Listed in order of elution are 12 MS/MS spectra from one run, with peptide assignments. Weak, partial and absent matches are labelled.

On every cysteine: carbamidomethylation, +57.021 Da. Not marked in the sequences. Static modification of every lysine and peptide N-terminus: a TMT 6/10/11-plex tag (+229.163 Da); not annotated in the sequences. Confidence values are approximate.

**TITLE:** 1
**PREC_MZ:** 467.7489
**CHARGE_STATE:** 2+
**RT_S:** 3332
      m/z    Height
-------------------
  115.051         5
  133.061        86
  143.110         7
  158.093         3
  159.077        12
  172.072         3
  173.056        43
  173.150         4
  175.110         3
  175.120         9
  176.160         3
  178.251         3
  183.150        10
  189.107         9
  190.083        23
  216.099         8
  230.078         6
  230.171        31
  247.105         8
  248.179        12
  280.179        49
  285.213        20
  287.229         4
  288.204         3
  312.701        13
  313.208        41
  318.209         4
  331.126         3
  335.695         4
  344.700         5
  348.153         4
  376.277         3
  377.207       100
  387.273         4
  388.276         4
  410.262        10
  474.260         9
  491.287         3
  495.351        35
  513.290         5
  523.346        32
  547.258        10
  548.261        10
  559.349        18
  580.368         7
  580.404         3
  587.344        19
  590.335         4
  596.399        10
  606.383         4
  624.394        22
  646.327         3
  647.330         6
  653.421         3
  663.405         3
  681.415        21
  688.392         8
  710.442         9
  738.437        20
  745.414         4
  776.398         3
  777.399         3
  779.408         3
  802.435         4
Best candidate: M(+15.99)PITGGN
Confidence in the match: confident
Alternative assignments: none in contention
Monoisotopic mass: 933.4793 Da
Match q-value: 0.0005
Cleavage: one end was not made by the enzyme
Order not shown by the fragments: none
Labelled peaks:
m/z 115.051: y1-H2O
m/z 133.061: y1
m/z 172.072: y2-H2O
m/z 173.056: y2-NH3
m/z 190.083: y2
m/z 216.099: int. TGG
m/z 230.078: y3-NH3
m/z 230.171: intact tag
m/z 247.105: y3
m/z 331.126: y4-NH3
m/z 348.153: y4
m/z 377.207: b1
m/z 410.262: b2-CH4SO
m/z 474.260: b2
m/z 523.346: b3-CH4SO
m/z 559.349: a3
m/z 587.344: b3
m/z 624.394: b4-CH4SO
m/z 681.415: b5-CH4SO
m/z 688.392: b4
m/z 738.437: b6-CH4SO
m/z 745.414: b5
m/z 802.435: b6

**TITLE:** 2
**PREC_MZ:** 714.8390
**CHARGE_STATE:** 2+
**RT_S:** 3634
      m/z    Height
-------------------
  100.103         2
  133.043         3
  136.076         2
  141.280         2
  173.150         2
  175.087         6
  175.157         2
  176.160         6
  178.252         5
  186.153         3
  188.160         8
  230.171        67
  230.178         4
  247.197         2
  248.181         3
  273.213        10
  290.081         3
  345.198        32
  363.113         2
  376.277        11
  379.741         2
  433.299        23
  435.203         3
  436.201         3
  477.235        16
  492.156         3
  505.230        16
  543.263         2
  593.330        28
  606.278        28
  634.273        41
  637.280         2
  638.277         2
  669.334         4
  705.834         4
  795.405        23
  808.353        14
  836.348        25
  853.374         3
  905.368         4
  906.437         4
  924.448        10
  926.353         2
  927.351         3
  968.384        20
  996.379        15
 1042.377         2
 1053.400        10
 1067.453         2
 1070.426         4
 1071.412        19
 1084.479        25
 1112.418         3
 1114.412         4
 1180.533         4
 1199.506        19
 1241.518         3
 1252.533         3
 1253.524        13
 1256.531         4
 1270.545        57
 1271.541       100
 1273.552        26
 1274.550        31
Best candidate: DCEW(+15.99)CGK
Confidence in the match: fairly confident
Alternative assignments: none in contention
Monoisotopic mass: 1427.6579 Da
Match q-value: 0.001
Order not shown by the fragments: none
Labelled peaks:
m/z 133.043: imm C(cam)
m/z 230.171: intact tag
m/z 345.198: b1
m/z 376.277: y1
m/z 433.299: y2
m/z 477.235: a2
m/z 492.156: int. CEW(+15.99)
m/z 505.230: b2
m/z 593.330: y3
m/z 606.278: a3
m/z 634.273: b3
m/z 705.834: p-H2O^2
m/z 795.405: y4
m/z 808.353: a4
m/z 836.348: b4
m/z 906.437: y5-H2O
m/z 924.448: y5
m/z 968.384: a5
m/z 996.379: b5
m/z 1053.400: b6
m/z 1067.453: y6-NH3
m/z 1084.479: y6

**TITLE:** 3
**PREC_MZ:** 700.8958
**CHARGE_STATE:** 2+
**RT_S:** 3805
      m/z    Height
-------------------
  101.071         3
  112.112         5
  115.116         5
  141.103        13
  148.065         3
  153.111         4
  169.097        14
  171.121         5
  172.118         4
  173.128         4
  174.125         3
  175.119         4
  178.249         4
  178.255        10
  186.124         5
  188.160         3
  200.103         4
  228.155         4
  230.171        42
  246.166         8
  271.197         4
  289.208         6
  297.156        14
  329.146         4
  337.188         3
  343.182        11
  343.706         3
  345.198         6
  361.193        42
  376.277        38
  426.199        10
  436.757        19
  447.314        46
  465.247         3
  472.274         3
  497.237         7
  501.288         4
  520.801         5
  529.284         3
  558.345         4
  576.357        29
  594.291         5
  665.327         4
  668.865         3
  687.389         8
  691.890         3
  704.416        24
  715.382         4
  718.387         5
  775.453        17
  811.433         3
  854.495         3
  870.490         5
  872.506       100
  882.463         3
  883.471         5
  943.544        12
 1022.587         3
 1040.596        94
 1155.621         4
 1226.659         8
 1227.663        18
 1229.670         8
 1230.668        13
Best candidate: none found

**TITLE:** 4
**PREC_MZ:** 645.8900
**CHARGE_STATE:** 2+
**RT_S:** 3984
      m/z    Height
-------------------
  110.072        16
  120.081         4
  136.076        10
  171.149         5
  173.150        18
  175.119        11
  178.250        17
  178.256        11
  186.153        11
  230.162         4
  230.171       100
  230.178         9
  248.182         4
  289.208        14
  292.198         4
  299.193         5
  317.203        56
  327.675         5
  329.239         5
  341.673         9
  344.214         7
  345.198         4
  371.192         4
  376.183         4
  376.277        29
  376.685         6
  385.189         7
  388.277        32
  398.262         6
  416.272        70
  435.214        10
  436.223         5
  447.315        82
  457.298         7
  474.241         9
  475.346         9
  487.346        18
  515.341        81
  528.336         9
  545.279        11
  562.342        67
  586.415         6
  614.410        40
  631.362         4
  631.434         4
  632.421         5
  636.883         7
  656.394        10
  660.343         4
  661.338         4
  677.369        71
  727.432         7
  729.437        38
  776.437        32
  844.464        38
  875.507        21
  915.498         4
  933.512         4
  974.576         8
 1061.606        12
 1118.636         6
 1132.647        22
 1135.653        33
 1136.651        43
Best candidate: SVVVN(+0.98)DAK
Confidence in the match: confident
Alternative assignments: none in contention
Monoisotopic mass: 1289.7597 Da
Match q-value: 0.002
Order not shown by the fragments: none
Labelled peaks:
m/z 230.171: intact tag
m/z 289.208: a1
m/z 317.203: b1
m/z 376.277: y1
m/z 388.277: a2
m/z 398.262: b2-H2O
m/z 416.272: b2
m/z 447.315: y2
m/z 487.346: a3
m/z 515.341: b3
m/z 562.342: y3
m/z 586.415: a4
m/z 614.410: b4
m/z 636.883: p-H2O^2
m/z 660.343: y4-NH3
m/z 677.369: y4
m/z 729.437: b5
m/z 776.437: y5
m/z 844.464: b6
m/z 875.507: y6
m/z 915.498: b7
m/z 974.576: y7

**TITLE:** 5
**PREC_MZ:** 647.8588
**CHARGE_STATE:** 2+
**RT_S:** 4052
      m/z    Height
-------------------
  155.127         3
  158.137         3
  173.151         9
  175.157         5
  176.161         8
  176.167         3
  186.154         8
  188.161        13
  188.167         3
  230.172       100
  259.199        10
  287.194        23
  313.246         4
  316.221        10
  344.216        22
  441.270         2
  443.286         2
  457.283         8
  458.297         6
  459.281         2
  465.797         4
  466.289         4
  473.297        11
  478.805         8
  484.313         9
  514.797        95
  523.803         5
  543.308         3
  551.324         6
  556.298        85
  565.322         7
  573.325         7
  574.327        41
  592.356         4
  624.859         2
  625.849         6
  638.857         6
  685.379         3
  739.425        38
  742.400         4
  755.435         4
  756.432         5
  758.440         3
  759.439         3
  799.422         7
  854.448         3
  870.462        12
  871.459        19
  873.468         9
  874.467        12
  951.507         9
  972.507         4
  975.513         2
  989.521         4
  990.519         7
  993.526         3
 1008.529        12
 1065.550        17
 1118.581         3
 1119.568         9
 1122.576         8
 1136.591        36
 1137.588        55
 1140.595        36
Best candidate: GGPDKDTF
Confidence in the match: confident
Alternative assignments: none in contention
Monoisotopic mass: 1293.6971 Da
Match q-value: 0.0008
Cleavage: one end was not made by the enzyme
Order not shown by the fragments: none
Labelled peaks:
m/z 230.172: intact tag
m/z 259.199: a1
m/z 287.194: b1
m/z 316.221: a2
m/z 344.216: b2
m/z 441.270: b3
m/z 457.283: b5^2
m/z 514.797: b6^2
m/z 556.298: b4
m/z 565.322: b7^2
m/z 638.857: p-H2O^2
m/z 685.379: int. PDKD
m/z 739.425: y4
m/z 854.448: y5
m/z 951.507: y6
m/z 990.519: y7-H2O
m/z 1008.529: y7

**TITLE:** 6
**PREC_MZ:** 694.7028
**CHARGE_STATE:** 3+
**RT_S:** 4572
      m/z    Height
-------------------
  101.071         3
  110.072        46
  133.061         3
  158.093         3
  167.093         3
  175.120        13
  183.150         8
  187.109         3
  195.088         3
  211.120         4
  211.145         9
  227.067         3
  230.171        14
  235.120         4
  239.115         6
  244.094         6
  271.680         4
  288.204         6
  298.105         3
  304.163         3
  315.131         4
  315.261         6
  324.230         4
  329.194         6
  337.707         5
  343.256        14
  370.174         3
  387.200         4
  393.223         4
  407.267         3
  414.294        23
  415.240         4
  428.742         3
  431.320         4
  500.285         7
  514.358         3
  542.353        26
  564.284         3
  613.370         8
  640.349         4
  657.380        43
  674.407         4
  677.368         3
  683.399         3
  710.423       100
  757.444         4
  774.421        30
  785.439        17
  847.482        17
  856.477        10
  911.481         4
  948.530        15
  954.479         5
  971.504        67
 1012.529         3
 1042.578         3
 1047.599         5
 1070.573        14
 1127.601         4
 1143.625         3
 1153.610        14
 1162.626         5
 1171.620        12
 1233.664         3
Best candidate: LAQDQADVTHPLLM(+15.99)ER
Confidence in the match: confident
Alternative assignments: none in contention
Monoisotopic mass: 2081.0778 Da
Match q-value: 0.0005
Order not shown by the fragments: L13-M14
Labelled peaks:
m/z 101.071: imm Q
m/z 110.072: imm H
m/z 158.093: y1-NH3
m/z 175.120: y1
m/z 183.150: int. PL-CO
m/z 211.120: int. TH-CO
m/z 211.145: int. PL
m/z 230.171: intact tag
m/z 235.120: int. HP
m/z 239.115: int. TH
m/z 244.094: int. QD
m/z 304.163: y2
m/z 315.131: int. AQD
m/z 315.261: a1
m/z 324.230: int. PLL
m/z 343.256: b1
m/z 387.200: y3-CH4SO
m/z 414.294: b2
m/z 500.285: y4-CH4SO
m/z 514.358: a3
m/z 542.353: b3
m/z 564.284: y4
m/z 613.370: y5-CH4SO
m/z 640.349: b4-NH3
m/z 657.380: b4
m/z 677.368: y5
m/z 710.423: y6-CH4SO
m/z 757.444: a5
m/z 774.421: y6
m/z 785.439: b5
m/z 847.482: y7-CH4SO
m/z 856.477: b6
m/z 911.481: y7
m/z 948.530: y8-CH4SO
m/z 971.504: b7
m/z 1012.529: y8
m/z 1042.578: a8
m/z 1047.599: y9-CH4SO
m/z 1070.573: b8
m/z 1143.625: a9
m/z 1153.610: b9-H2O
m/z 1162.626: y10-CH4SO
m/z 1171.620: b9
m/z 1233.664: y11-CH4SO

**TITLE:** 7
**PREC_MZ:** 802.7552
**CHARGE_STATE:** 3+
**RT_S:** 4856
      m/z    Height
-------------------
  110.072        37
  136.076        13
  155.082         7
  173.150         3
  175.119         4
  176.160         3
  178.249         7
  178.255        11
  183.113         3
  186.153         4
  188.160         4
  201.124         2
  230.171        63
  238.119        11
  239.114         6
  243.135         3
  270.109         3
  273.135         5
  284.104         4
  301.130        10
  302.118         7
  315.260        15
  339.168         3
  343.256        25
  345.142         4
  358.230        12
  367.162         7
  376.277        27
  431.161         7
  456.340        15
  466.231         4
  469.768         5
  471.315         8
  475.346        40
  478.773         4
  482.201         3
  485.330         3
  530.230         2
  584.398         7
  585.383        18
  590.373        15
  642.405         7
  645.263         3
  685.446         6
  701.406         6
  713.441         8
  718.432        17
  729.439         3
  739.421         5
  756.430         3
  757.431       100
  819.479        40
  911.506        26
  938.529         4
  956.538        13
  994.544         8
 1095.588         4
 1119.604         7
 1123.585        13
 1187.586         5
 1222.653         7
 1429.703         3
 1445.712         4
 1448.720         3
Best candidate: ILEGDPGM(+15.99)EVYHTQDVK at M+1
Confidence in the match: fairly confident
Alternative assignments: ILEGDP(+15.99)GMEVYHTQDVK at M+1 [doubtful]
Monoisotopic mass: 2404.2350 Da
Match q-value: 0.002
Order not shown by the fragments: P6-G7, M8-E9
Labelled peaks, taking the likeliest candidate:
m/z 110.072: imm H
m/z 136.076: imm Y
m/z 155.082: int. PG
m/z 230.171: intact tag
m/z 239.114: int. HT
m/z 243.135: int. LE
m/z 270.109: int. GDP
m/z 273.135: int. YH-CO
m/z 301.130: int. YH
m/z 302.118: int. PGM(+15.99)
m/z 315.260: a1
m/z 343.256: b1
m/z 345.142: int. TQD
m/z 376.277: y1
m/z 431.161: int. PGM(+15.99)E
m/z 456.340: b2
m/z 469.768: y6-H2O^2
m/z 475.346: y2
m/z 478.773: y6^2
m/z 482.201: int. HTQD
m/z 530.230: int. PGM(+15.99)EV
m/z 585.383: b3
m/z 590.373: y3
m/z 642.405: b4
m/z 701.406: y4-NH3
m/z 718.432: y4
m/z 729.439: a5
m/z 739.421: b5-H2O
m/z 757.431: b5
m/z 819.479: y5
m/z 911.506: b7
m/z 938.529: y6-H2O
m/z 956.538: y6
m/z 994.544: b8-CH4SO
m/z 1119.604: y7
m/z 1123.585: b9-CH4SO
m/z 1187.586: b9
m/z 1222.653: b10-CH4SO

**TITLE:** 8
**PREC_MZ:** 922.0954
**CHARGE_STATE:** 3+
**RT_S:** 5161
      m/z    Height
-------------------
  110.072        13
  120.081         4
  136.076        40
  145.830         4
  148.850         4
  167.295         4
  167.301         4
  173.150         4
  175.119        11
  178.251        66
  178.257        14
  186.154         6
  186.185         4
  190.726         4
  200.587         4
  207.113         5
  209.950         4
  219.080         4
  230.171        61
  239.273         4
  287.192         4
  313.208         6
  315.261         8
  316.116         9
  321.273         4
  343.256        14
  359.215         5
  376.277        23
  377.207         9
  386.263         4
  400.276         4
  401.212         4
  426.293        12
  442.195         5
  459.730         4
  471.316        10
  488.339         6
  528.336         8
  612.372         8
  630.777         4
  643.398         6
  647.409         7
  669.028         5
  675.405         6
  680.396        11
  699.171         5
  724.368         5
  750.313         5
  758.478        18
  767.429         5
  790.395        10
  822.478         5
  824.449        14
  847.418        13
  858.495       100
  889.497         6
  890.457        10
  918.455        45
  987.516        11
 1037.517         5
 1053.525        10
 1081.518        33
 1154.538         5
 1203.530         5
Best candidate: GPYQDGAYYAEDAM(+15.99)YGSGGW(+3.99)K
Confidence in the match: fairly confident
Alternative assignments: none in contention
Monoisotopic mass: 2763.2528 Da
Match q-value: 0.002
Order not shown by the fragments: P2-D5, Y9-M14, G18-W20
Labelled peaks:
m/z 136.076: imm Y
m/z 230.171: intact tag
m/z 287.192: b1
m/z 316.116: int. AED
m/z 376.277: y1
m/z 680.396: y4
m/z 767.429: y5
m/z 790.395: b5
m/z 824.449: y6
m/z 847.418: b6
m/z 890.457: a7
m/z 918.455: b7
m/z 987.516: y7
m/z 1053.525: a8
m/z 1081.518: b8

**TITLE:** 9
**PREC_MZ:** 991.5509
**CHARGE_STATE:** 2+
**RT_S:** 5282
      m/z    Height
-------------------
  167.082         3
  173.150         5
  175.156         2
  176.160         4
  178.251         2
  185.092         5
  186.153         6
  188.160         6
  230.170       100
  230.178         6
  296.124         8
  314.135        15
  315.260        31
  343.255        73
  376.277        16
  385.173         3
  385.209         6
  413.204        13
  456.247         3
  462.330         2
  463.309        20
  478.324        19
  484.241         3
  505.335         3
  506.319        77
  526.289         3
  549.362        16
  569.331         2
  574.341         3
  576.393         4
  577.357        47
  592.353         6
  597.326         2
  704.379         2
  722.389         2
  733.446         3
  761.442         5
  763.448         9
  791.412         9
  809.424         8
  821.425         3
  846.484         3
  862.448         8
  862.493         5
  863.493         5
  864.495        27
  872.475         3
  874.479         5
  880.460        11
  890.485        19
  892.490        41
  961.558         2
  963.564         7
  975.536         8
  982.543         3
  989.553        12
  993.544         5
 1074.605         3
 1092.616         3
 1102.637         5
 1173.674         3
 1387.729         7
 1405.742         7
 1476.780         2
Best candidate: unknown

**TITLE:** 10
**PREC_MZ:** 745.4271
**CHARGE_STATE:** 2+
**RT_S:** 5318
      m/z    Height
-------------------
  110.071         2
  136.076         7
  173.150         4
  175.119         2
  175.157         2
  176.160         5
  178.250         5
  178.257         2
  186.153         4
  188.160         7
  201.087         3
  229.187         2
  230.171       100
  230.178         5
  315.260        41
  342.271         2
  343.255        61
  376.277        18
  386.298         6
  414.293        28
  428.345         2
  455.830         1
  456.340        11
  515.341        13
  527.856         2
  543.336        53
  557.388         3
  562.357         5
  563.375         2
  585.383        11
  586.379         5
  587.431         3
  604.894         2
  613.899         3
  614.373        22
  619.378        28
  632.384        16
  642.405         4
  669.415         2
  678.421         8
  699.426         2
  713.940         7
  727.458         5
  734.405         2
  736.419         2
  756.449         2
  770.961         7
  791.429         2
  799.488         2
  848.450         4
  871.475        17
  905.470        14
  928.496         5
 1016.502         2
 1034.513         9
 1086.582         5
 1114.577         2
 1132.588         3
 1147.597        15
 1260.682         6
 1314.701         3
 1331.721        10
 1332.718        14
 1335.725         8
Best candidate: ILEGGGDGWK
Confidence in the match: confident
Alternative assignments: none in contention
Monoisotopic mass: 1488.8342 Da
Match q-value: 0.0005
Cleavage: one end was not made by the enzyme
Order not shown by the fragments: none
Labelled peaks:
m/z 230.171: intact tag
m/z 315.260: a1
m/z 343.255: b1
m/z 376.277: y1
m/z 428.345: a2
m/z 456.340: b2
m/z 557.388: a3
m/z 562.357: y2
m/z 585.383: b3
m/z 619.378: y3
m/z 642.405: b4
m/z 699.426: b5
m/z 734.405: y4
m/z 736.419: p-H2O^2
m/z 756.449: b6
m/z 791.429: y5
m/z 848.450: y6
m/z 871.475: b7
m/z 905.470: y7
m/z 928.496: b8
m/z 1016.502: y8-H2O
m/z 1034.513: y8
m/z 1086.582: a9
m/z 1114.577: b9
m/z 1147.597: y9

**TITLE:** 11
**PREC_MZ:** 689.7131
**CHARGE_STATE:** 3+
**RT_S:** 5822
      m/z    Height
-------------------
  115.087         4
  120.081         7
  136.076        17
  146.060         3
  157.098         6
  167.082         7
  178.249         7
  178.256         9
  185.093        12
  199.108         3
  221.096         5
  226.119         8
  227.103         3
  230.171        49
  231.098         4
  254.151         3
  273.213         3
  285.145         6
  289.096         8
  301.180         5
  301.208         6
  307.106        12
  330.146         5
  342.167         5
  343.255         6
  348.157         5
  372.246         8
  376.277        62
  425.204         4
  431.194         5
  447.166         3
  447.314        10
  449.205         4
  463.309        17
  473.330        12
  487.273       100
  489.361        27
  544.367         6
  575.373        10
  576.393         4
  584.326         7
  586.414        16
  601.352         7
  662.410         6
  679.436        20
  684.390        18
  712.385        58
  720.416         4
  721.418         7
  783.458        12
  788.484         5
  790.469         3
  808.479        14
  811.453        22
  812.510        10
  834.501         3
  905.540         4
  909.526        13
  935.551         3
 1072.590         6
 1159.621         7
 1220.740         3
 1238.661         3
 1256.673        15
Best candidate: AADPQVPSYTEW(+3.99)LK
Confidence in the match: fairly confident
Alternative assignments: none in contention
Monoisotopic mass: 2066.1090 Da
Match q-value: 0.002
Order not shown by the fragments: none
Labelled peaks:
m/z 136.076: imm Y
m/z 157.098: int. PS-CO
m/z 167.082: int. PS-H2O
m/z 185.093: int. PS
m/z 226.119: int. PQ
m/z 230.171: intact tag
m/z 231.098: int. TE
m/z 273.213: a1
m/z 301.208: b1
m/z 330.146: int. PSY-H2O
m/z 348.157: int. PSY
m/z 372.246: b2
m/z 376.277: y1
m/z 449.205: int. PSYT
m/z 487.273: b3
m/z 489.361: y2
m/z 584.326: b4
m/z 662.410: y3-NH3
m/z 679.436: y3
m/z 684.390: a5
m/z 712.385: b5
m/z 783.458: a6
m/z 790.469: y4-H2O
m/z 808.479: y4
m/z 811.453: b6
m/z 909.526: y5
m/z 1072.590: y6
m/z 1159.621: y7
m/z 1238.661: y8-H2O
m/z 1256.673: y8

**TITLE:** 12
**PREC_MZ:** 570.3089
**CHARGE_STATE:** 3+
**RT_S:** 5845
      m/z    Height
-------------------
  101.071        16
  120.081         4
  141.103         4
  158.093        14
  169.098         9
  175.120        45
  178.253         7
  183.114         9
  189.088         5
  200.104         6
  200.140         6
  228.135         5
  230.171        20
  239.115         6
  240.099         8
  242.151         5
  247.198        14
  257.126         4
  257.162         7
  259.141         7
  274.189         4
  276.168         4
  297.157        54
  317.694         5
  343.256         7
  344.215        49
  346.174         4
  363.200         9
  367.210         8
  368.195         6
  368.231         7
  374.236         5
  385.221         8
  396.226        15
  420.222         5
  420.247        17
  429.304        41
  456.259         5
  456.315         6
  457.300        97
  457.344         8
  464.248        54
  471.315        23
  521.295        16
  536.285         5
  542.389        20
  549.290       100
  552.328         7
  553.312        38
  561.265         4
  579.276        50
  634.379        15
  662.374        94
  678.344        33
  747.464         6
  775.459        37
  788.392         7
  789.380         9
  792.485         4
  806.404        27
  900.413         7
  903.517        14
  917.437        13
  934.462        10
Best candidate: W(+3.99)ELLQQVDTSTR
Confidence in the match: fairly confident
Alternative assignments: none in contention
Monoisotopic mass: 1707.8995 Da
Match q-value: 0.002
Order not shown by the fragments: none
Labelled peaks:
m/z 101.071: imm Q
m/z 158.093: y1-NH3
m/z 175.120: y1
m/z 189.088: int. TS
m/z 200.140: int. QV-CO
m/z 228.135: int. QV
m/z 230.171: intact tag
m/z 242.151: int. LQ
m/z 257.126: int. QQ
m/z 259.141: y2-NH3
m/z 276.168: y2
m/z 346.174: y3-NH3
m/z 363.200: y3
m/z 420.247: b1
m/z 464.248: y4
m/z 521.295: a2
m/z 549.290: b2
m/z 561.265: y5-H2O
m/z 579.276: y5
m/z 634.379: a3
m/z 662.374: b3
m/z 678.344: y6
m/z 747.464: a4
m/z 775.459: b4
m/z 788.392: y7-H2O
m/z 789.380: y7-NH3
m/z 806.404: y7
m/z 903.517: b5
m/z 917.437: y8-NH3
m/z 934.462: y8

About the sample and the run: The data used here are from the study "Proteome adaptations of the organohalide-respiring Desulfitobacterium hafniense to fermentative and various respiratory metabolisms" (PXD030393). The sample under study is from Desulfitobacterium hafniense DCB-2. Sample details: strain: DCB-2; material: cells; extract: OFF-Gel peptide fraction; fraction: 01. Digest: trypsin. MS2 spectra: HCD, acquired on Orbitrap Fusion Lumos.